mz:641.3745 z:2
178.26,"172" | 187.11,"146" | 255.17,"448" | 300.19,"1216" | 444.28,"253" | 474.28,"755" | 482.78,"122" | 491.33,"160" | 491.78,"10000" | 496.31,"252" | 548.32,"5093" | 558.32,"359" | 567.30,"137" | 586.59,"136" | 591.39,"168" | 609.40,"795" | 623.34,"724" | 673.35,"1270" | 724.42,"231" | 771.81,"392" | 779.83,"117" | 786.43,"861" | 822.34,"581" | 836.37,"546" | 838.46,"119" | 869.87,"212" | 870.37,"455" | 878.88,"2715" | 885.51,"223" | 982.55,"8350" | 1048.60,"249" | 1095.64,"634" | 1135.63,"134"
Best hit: SVLPVLDNPLSK [high, 99%]
Mods: none | Error: +0.3 ppm | Explained intensity: 80% | Cleavages seen: 9 of 11 | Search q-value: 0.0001 | Source protein: Protein transport protein Sec24C (SEC24C, P53992) | Protein positions: 1019-1030 | Protein's organism: Homo sapiens | Residues whose order the peaks leave open: S1-V2, P9-L10
Fragment annotation:
* 187.11 = b2
* 300.19 = b3
* 444.28 = y4
* 491.78 = y9^2
* 496.31 = b5
* 548.32 = y10^2
* 558.32 = y5
* 591.39 = b6-18
* 609.40 = b6
* 673.35 = y6
* 724.42 = b7
* 786.43 = y7
* 838.46 = b8
* 885.51 = y8
* 982.55 = y9
* 1048.60 = b10
* 1095.64 = y10
* 1135.63 = b11

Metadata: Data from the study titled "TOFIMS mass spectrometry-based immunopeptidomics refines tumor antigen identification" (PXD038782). The sample was sourced from Homo sapiens. The peptides were not produced by a protease digestion step. Peptide fragmentation: CID.